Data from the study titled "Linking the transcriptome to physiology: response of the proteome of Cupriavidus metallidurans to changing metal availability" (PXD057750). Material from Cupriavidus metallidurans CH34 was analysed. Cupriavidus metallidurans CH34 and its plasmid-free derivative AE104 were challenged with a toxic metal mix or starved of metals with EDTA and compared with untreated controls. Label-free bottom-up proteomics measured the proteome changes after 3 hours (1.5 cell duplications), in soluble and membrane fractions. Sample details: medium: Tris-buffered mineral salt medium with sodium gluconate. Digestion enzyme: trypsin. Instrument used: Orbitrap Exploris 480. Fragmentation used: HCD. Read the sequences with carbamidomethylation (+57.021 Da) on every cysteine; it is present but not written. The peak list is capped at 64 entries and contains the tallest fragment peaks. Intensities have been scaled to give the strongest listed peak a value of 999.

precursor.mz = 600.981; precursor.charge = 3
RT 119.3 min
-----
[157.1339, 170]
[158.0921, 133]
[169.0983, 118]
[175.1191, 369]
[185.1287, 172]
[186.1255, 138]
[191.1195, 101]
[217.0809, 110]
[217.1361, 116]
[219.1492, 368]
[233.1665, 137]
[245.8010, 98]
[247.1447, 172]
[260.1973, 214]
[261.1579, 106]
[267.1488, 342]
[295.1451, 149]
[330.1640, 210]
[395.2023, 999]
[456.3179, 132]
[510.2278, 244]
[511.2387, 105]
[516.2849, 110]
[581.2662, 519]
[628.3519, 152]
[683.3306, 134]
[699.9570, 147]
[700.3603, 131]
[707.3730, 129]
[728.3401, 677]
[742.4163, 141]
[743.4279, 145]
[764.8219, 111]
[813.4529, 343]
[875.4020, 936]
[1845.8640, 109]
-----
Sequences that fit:
1. GKSELINAIFFADYGR - 99%
Modifications: none | Explained intensity: 72% | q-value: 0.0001 | Organism: Cupriavidus metallidurans | Order not shown by the fragments: G1-K2, S3-E4, L5-N7, Y14-G15
Explained peaks:
-----
[157.1339, 170] internal-AI-28
[158.0921, 133] y1-17
[169.0983, 118] b2-17
[175.1191, 369] y1
[185.1287, 172] internal-AI
[186.1255, 138] b2
[191.1195, 101] unassigned
[217.0809, 110] internal-SE
[217.1361, 116] unassigned
[219.1492, 368] unassigned
[233.1665, 137] internal-IF-28
[245.8010, 98] unassigned
[247.1447, 172] unassigned
[260.1973, 214] unassigned
[261.1579, 106] internal-IF
[267.1488, 342] internal-FF-28
[295.1451, 149] internal-FF
[330.1640, 210] internal-SEL
[395.2023, 999] y3
[456.3179, 132] unassigned
[510.2278, 244] y4
[511.2387, 105] unassigned
[516.2849, 110] unassigned
[581.2662, 519] y5
[628.3519, 152] unassigned
[683.3306, 134] unassigned
[699.9570, 147] unassigned
[700.3603, 131] y12^2
[707.3730, 129] unassigned
[728.3401, 677] y6
[742.4163, 141] b7
[743.4279, 145] unassigned
[764.8219, 111] unassigned
[813.4529, 343] b8
[875.4020, 936] y7
[1845.8640, 109] unassigned
-----